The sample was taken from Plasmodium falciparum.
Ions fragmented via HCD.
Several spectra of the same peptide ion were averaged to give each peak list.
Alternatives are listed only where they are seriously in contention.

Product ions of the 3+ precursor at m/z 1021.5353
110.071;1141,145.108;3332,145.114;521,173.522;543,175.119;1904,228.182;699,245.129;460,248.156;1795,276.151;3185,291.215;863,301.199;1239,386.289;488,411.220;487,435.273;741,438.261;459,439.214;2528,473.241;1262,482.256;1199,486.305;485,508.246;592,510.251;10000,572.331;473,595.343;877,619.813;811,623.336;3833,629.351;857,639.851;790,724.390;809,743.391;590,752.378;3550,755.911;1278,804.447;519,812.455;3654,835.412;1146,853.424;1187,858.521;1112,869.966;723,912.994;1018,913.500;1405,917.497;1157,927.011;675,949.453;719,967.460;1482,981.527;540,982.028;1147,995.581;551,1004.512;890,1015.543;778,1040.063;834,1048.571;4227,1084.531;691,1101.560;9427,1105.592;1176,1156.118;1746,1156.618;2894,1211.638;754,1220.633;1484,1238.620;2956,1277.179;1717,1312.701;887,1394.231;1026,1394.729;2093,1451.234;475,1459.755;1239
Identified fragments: 110.071 imm. H | 145.108 whole tag | 175.119 y1 | 245.129 int(PF) | 248.156 a1 | 276.151 b1 | 386.289 int(LK(itraq4)) | 411.220 a2 | 435.273 y3 | 439.214 b2 | 473.241 int(PFLD) | 482.256 a3 | 510.251 b3 | 572.331 y4 | 595.343 a4 | 619.813 y10++ | 623.336 b4 | 629.351 y5 | 724.390 a5 | 743.391 y6 | 752.378 b5 | 755.911 y11++ | 812.455 y12++ | 835.412 b6-H2O | 853.424 b6 | 858.521 int(PFLDLK(itraq4)) | 869.966 y13++ | 912.994 b13++ | 913.500 b13++ isotope | 917.497 y14-H2O++ | 949.453 b7-H2O | 967.460 b7 | 981.527 b14++ | 982.028 b14++ isotope | 1004.512 y8 | 1040.063 y16-NH3++ | 1048.571 y16++ | 1084.531 y9-NH3 | 1101.560 y9 | 1105.592 y17++ | 1156.118 y18++ | 1156.618 y18++ isotope | 1211.638 y19-H2O++ | 1220.633 y19++ | 1238.620 y10 | 1277.179 y20++ | 1312.701 y21++ | 1394.231 y22++ | 1394.729 y22++ isotope
Peptide: (itraq4)-MYALETNPFLDLK(itraq4)HPNFNGHFIR, 0.99
Modified residues: an iTRAQ 4-plex tag on the N-terminus and an iTRAQ 4-plex tag on K13 | Elemental formula: C137[13C]6H212N36[15N]2O35S | Calculated monoisotopic mass: 3061.5840 Da | Explained intensity: 90% | Order not fixed by the main ion series: P8-L10, N16-F17, F21-I22